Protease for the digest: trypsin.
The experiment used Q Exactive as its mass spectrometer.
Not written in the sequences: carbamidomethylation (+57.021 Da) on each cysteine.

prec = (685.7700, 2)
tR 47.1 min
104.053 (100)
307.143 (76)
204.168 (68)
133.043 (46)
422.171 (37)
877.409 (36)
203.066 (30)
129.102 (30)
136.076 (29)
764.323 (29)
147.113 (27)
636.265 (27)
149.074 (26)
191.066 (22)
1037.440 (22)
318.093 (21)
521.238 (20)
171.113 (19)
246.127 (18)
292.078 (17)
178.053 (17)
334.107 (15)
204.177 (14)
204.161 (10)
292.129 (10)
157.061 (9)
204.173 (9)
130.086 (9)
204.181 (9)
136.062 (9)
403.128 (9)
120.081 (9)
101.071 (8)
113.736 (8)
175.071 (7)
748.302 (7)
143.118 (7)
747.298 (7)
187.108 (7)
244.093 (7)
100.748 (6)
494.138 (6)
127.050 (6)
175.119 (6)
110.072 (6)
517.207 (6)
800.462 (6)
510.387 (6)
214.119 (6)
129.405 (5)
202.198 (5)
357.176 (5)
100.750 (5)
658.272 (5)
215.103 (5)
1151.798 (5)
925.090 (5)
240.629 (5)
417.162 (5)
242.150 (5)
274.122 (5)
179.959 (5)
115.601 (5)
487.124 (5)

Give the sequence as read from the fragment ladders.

With a charge of 2+, the precursor at m/z 685.7700 amounts to 1369.525 Da as a neutral molecule.

Take water plus a proton (19.018) as the start and read the y series from the C-terminus:
y1 147.113: +128.095 = K
y2 307.143: +160.030 = C(+57.02)
y3 422.171: +115.028 = D
y4 521.238: +99.067 = V
y5 636.265: +115.027 = D
y6 764.323: +128.058 = Q
y7 877.409: +113.086 = L/I
y8 1037.440: +160.031 = C(+57.02)
Remainder from the last y ion to MH+: 333.09 = a gap, left open

With a proton (1.007) as the starting point, the b ladder from the N-terminus reads:
b2 203.066: +202.059 = possibly A + M, or D + S (order not shown)
b3 334.107: +131.041 = M
b4 494.138: +160.031 = C(+57.02)

So far the sequence reads [202.059]MCLQDVDCK, with masses in place of the unread parts. Mass does not tell L from I, so L stands for either.

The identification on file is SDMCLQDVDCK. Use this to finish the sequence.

202.059 = SD (calculated 202.059)
Total: 1369.531 Da calculated, 1369.525 Da from the precursor.

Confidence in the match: 90%
Peak identities:
147.113: y1
307.143: y2
422.171: y3
521.238: y4
636.265: y5
764.323: y6
877.409: y7
1037.440: y8
203.066: b2
334.107: b3
494.138: b4
129.102: y1-H2O
130.086: y1-NH3
747.298: y6-NH3
175.071: a2
187.108: int DV-CO
215.103: int DV
242.150: int LQ
244.093: int QD
246.127: int CL-CO
274.122: int CL
292.078: int MC
357.176: int LQD
517.207: int CLQD
101.071: imm. Q
104.053: imm. M
133.043: imm. C(cam)